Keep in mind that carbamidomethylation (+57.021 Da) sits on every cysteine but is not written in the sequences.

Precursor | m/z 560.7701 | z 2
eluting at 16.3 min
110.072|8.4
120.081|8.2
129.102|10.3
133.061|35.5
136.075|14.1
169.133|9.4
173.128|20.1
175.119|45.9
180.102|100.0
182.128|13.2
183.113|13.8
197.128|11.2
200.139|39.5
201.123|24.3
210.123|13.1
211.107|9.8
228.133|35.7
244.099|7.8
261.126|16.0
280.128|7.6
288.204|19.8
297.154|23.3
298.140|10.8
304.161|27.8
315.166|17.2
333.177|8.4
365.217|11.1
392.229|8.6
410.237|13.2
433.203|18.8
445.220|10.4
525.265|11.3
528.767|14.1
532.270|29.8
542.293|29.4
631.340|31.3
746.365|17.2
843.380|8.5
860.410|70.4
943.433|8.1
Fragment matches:
175.119  y1
304.161  y2
433.203  y3
532.270  y4
631.340  y5
746.365  y6
860.410  y7
261.126  b2
843.380  y7-NH3
197.128  b2-CH4SO
525.265  b5-CH4SO
528.767  precursor-CH4SO++
Assignment: LM[Oxidation]NDVVEER [almost certain]
Share of listed intensity explained: 36%; Bond coverage: 7 of 8; Precursor neutral mass: 1119.526 Da; Order not fixed by the main ion series: L1-M2

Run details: The proteins underwent trypsin digestion. The peptide ions were fragmented by HCD; the mass spectrometer was Q Exactive.